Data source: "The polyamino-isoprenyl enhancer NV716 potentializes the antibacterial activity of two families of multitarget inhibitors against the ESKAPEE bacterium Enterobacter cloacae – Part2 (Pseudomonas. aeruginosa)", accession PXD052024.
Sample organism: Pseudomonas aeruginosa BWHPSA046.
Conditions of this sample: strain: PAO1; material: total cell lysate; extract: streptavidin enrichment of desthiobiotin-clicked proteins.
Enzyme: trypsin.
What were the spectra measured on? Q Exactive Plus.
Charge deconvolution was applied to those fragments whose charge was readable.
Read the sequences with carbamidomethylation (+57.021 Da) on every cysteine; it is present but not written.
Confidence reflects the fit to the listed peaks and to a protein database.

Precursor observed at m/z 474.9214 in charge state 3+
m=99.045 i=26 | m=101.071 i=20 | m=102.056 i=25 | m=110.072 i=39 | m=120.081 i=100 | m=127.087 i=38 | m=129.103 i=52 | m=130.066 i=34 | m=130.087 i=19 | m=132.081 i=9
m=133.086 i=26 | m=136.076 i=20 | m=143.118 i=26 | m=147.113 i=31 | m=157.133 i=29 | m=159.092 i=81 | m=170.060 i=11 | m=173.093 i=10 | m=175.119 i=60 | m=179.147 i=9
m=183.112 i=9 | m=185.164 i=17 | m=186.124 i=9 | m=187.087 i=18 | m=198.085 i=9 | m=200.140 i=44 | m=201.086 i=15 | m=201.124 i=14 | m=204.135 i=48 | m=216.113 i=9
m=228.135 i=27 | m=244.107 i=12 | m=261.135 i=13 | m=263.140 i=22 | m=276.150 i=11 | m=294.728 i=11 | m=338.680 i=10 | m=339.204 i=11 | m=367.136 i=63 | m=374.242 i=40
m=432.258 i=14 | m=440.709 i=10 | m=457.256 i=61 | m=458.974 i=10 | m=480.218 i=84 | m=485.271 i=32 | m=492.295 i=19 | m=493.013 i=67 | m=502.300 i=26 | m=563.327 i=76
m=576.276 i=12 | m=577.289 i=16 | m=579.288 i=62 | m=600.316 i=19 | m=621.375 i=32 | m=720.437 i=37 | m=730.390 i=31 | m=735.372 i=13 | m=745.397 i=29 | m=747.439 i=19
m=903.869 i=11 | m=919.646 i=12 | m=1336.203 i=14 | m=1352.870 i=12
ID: DNHLVVGWQAVGK
P(correct): 99%
Modified residues: none
Calculated mass: 1421.7415 Da
Precursor mass error: +0.6 ppm
Explained intensity: 38%
Cleavages seen: 9 of 12
Protein: Dihydrolipoyl dehydrogenase (lpdV, Q9I1L9)
Annotated peaks: 147.113 y1 +K; 204.135 y2 +G; 374.242 y4 +AV; 502.300 y5 +Q; 745.397 y7 +GW; 367.136 b3 +DNH; 480.218 b4 +L; 579.288 b5 +V; 735.372 b7 +VG; 129.103 y1-H2O; 130.087 y1-NH3; 186.124 y2-H2O; 485.271 y5-NH3; 228.135 int. AVG; 101.071 Q immonium; 110.072 H immonium; 159.092 W immonium